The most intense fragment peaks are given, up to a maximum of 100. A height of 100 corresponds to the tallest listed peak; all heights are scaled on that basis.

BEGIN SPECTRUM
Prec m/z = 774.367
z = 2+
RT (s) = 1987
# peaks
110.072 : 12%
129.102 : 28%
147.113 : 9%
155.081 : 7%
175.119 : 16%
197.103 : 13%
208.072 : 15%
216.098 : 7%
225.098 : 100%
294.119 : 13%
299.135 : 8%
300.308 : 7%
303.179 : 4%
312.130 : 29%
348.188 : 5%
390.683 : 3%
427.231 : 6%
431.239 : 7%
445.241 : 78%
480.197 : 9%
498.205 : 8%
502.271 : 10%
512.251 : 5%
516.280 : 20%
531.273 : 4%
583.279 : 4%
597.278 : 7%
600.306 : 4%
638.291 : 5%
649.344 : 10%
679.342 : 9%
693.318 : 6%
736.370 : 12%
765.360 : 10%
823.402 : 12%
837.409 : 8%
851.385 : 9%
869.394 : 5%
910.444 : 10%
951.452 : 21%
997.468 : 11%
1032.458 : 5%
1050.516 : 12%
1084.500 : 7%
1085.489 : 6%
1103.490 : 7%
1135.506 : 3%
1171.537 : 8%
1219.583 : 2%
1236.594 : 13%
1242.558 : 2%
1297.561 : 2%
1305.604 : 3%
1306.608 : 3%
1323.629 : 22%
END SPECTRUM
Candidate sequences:
* SHSWVNSAYAPGGSK (99%)
Mods: none | Chemical formula: C68H98N20O22 | Theoretical neutral mass: 1546.7165 Da | Explained intensity: 74% | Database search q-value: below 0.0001 | Precursor neutral mass: 1546.719 Da | Order not fixed by the main ion series: S1-H2, S7-A8, G12-S14
Peak identities: 110.072: immonium H | 129.102: y1-H2O | 147.113: y1 | 155.081: internal-PG | 197.103: a2 | 225.098: b2 | 294.119: b3-H2O | 299.135: internal-PGGS | 312.130: b3 | 348.188: y4 | 427.231: y5-H2O | 445.241: y5 | 480.197: b4-H2O | 498.205: b4 | 516.280: y6 | 597.278: b5 | 679.342: y7 | 693.318: b6-H2O | 765.360: prec-H2O++ | 837.409: y9 | 851.385: b8-H2O | 869.394: b8 | 951.452: y10 | 1032.458: b9 | 1050.516: y11 | 1085.489: b10-H2O | 1103.490: b10 | 1219.583: y12-NH3 | 1236.594: y12 | 1297.561: b13-NH3 | 1306.608: y13-NH3 | 1323.629: y13

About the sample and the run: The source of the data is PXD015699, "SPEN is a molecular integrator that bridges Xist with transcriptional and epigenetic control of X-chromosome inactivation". The origin of the sample is Mus musculus. Conditions of this sample: material: nuclear extract; extract: GFP-trap immunoprecipitate. The digest was prepared with trypsin. Which instrument and fragmentation? Q Exactive HF-X and HCD.